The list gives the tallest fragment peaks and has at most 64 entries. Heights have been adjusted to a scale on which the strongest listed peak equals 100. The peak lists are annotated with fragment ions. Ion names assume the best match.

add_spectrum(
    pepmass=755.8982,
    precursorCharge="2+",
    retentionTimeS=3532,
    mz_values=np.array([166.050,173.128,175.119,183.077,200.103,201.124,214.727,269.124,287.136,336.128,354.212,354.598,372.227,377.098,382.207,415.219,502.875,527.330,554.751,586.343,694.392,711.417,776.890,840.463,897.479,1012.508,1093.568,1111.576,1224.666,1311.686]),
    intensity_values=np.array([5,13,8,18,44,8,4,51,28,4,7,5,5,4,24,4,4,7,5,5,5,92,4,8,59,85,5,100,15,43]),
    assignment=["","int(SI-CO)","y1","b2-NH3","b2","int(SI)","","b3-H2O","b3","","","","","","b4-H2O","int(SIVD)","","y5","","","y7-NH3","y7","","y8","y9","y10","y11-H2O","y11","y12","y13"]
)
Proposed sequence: AQSIVDGEPSGPVVR
P(correct): 99%
Other candidates: none found
Chemical formula: C64H107N19O23; Theoretical neutral mass: 1509.7787 Da; Mass error: +2.1 ppm; Share of listed intensity explained: 92%; Bonds covered: 9 of 14; Source protein: (S)-3-amino-2-methylpropionate transaminase (BV898_17675, A0A9X6RMN6); Protein positions: 34-48; Taxon: Hypsibius exemplaris; Measured neutral mass: 1509.782 Da; Residues whose order the peaks leave open: A1-Q2, P9-S10, G11-V14

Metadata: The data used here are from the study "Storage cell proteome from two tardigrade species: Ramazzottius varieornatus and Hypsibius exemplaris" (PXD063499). The study covers Ramazzottius varieornatus and Hypsibius exemplaris. The sample: material: storage cells; treatment: starved 48 h. Proteolysis was carried out with trypsin. How were the spectra acquired? On Orbitrap Exploris 480, using HCD.